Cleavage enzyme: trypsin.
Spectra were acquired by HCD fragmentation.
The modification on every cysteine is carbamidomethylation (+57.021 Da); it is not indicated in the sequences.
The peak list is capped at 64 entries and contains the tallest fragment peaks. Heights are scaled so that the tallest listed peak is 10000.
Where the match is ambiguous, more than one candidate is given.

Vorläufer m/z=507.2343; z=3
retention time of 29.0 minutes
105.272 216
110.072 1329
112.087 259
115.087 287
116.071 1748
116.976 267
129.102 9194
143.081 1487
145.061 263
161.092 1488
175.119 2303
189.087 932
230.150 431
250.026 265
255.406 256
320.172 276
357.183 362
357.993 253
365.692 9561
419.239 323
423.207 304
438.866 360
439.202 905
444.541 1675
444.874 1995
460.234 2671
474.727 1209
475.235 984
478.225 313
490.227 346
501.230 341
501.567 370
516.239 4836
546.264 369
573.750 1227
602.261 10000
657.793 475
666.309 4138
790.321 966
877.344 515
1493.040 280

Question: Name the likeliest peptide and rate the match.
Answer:
- STKGDGEDNRPGMR (0.99)

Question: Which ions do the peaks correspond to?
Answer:
ion	m/z
y11 2+	602.261
y6 2+	365.692
y9 2+	516.239
y12 2+	666.309
y4	460.234
y1	175.119
y12 3+ isotope	444.874
y12 3+	444.541
a2	161.092
y10 2+	573.750
b8	790.321
b2	189.087
y12-NH3 2+	657.793
int TK	230.150
prec-H2O 3+ isotope	501.567
prec-H2O 3+	501.230
y13 3+	478.225
y7 2+	423.207
immonium R-NH3	112.087